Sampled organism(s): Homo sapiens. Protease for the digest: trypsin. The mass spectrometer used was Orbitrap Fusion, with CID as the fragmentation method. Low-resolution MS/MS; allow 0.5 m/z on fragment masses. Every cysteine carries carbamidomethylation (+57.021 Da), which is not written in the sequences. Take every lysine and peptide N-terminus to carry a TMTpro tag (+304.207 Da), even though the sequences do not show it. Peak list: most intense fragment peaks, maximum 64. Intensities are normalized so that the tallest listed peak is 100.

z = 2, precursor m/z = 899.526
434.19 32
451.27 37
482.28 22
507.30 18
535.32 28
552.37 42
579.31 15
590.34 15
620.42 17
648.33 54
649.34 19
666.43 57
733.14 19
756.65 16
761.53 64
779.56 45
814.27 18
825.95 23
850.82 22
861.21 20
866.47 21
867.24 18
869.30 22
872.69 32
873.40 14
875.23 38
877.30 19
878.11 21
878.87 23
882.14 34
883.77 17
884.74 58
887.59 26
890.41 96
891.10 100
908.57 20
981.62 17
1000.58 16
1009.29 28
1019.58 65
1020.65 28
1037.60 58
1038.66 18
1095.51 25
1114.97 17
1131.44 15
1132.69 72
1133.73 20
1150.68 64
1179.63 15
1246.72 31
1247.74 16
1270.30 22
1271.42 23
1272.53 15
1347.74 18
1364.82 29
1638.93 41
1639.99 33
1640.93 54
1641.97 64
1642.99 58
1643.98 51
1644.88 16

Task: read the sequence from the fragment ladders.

From precursor m/z 899.526 and charge 2+, the neutral mass comes to 1797.037 Da.

We read the y series from the C-terminus, starting from water plus a proton (19.018):
y1 451.27: +432.25 = K(+304.21)
y2 552.37: +101.10 = T
y3 666.43: +114.06 = N
y4 779.56: +113.13 = L/I
y5 908.57: +129.01 = E
y6 1037.60: +129.03 = E
y7 1150.68: +113.08 = L/I
y9 1364.82: +214.14 = a gap that may be D + V, or L/I + T (this step gives no order)
The whole peptide (MH+) lies 433.22 above the last y ion, matching E with the terminal +304.21

Stepping through the b ions from the N-terminus, beginning from a proton (1.007):
b1 434.19: +433.18 = E with the terminal +304.21
b2 535.32: +101.13 = T
b3 648.33: +113.01 = L/I
b4 761.53: +113.20 = L/I
b6 1019.58: +258.05 = tentatively E + E
b7 1132.69: +113.11 = L/I
b8 1246.72: +114.03 = N
b9 1347.74: +101.02 = T
Remaining mass between the last b ion and MH+ - H2O: 432.29 = K(+304.21)

Answer: the peptide is ETIIEELNTK, with calculated mass 1797.038 Da. Note that the steps do not separate L from I.

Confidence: almost certain, 99%
Annotation: {"b1": 434.19, "y1": 451.27, "a2": 507.30, "b2": 535.32, "y2": 552.37, "a3": 620.42, "b3": 648.33, "b3 iso1": 649.34, "y3": 666.43, "b4": 761.53, "y4": 779.56, "precursor-H2O++": 890.41, "y5": 908.57, "b6": 1019.58, "b6 iso1": 1020.65, "y6": 1037.60, "y6 iso1": 1038.66, "b7": 1132.69, "b7 iso1": 1133.73, "y7": 1150.68, "b8": 1246.72, "b8 iso1": 1247.74, "b9": 1347.74, "y9": 1364.82}